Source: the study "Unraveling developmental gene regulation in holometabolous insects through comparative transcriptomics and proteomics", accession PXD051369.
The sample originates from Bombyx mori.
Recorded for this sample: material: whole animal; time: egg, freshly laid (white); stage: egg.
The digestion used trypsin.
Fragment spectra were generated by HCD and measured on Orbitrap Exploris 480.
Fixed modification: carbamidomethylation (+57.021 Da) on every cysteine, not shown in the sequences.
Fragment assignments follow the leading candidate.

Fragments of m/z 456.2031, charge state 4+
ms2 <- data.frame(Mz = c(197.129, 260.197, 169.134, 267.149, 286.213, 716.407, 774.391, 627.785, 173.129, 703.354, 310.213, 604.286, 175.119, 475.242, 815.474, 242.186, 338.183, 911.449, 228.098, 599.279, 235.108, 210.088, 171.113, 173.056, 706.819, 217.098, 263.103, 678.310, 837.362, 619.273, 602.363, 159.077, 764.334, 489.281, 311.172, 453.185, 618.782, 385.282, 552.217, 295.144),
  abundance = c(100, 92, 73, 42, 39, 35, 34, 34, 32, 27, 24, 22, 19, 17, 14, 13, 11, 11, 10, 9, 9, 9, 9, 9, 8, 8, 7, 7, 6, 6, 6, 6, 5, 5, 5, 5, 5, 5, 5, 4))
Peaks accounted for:
ion	m/z
y1	175.12
a2	267.15
b2	295.14
y2	338.18
y3	475.24
y10²⁺	599.28
y4	604.29
y11-H2O²⁺	618.78
y11-NH3²⁺	619.27
y11²⁺	627.79
y12²⁺	678.31
y5	703.35
y13²⁺	706.82
y14²⁺	764.33
y6	774.39
y7	911.45
Sequence: FFDGTGGNDHAVEHYR, probability 0.99
Elemental formula: C80H108N24O26 | Precursor mass error: -1.8 ppm | Explained intensity: 33% | Bonds covered: 12 of 15 | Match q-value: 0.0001 | Source protein: Ubiquitin carboxyl-terminal hydrolase (A0A8R2AHL9) | Protein positions: 220-235 | Taxon: Bombyx mori | Neutral mass: 1820.783 Da | Residues the ladder does not order: G7-D9